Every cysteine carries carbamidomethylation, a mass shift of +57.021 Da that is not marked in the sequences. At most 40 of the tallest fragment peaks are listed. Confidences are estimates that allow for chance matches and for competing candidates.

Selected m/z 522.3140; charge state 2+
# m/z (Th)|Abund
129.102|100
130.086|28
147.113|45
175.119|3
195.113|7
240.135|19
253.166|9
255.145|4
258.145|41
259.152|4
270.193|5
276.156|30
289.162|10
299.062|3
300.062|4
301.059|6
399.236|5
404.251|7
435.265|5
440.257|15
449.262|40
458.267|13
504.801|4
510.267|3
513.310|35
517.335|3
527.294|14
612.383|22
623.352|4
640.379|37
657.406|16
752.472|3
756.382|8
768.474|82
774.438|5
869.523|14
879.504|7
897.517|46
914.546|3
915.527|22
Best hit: LREQLKEK
Confidence: very strong
Chemical formula: C45H82N14O14
Theoretical neutral mass: 1042.6135 Da
Share of listed intensity explained: 82%
Measured neutral mass: 1042.613 Da
Residues whose order the peaks leave open: L1-R2
Marked peaks: y1 at 147.113; y2 at 276.156; y3 at 404.251; y4 at 517.335; y6 at 774.438; b2 at 270.193; b3 at 399.236; b4 at 527.294; b5 at 640.379; b6 at 768.474; b7 at 897.517; b7²⁺ at 449.262; y1-H2O at 129.102; y1-NH3 at 130.086; y2-H2O at 258.145; b2-NH3 at 253.166; b4-NH3 at 510.267; b4-H2O²⁺ at 255.145; b5-NH3 at 623.352; b7-H2O at 879.504; b7-H2O²⁺ at 440.257; a5 at 612.383; a7 at 869.523; precursor-H2O²⁺ at 513.310

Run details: The analysed material came from Dicentrarchus labrax. Serum proteins run briefly into SDS-PAGE, excised as a single band, trypsin digested; peptides separated by reverse-phase nanoLC (Vanquish Neo) and analysed label-free on an Orbitrap Exploris 480. Recorded for this sample: material: blood serum. The protein sample was treated with trypsin for digestion. For these measurements the instrument was Orbitrap Exploris 480.